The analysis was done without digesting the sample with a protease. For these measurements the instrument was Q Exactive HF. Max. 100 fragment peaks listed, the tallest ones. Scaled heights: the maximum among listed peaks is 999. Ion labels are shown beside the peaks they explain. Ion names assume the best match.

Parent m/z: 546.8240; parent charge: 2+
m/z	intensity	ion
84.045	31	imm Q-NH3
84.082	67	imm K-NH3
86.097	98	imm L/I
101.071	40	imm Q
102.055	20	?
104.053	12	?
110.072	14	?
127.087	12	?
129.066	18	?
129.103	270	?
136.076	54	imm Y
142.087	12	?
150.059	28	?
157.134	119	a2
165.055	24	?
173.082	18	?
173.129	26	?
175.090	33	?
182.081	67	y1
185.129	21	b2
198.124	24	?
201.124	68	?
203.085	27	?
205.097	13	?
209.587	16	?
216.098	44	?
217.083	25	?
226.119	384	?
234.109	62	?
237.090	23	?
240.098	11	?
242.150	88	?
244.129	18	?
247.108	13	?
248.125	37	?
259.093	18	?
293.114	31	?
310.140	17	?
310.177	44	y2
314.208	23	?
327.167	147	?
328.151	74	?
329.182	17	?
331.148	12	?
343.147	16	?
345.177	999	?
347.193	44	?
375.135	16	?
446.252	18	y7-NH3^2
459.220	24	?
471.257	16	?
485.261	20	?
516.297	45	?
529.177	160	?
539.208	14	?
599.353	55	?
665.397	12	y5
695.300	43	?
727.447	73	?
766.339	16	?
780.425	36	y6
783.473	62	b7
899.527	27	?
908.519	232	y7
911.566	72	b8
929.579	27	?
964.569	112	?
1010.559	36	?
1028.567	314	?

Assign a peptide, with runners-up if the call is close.
AIKDKQVKY
Probability: 99%

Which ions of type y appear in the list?
y1, y2, y5, y6 and y7.

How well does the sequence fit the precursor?
Computed m/z 546.8242, giving -0.4 ppm error.

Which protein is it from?
Mortality factor 4-like protein 1 (MORF4L1, Q9UBU8), residues 34 to 42.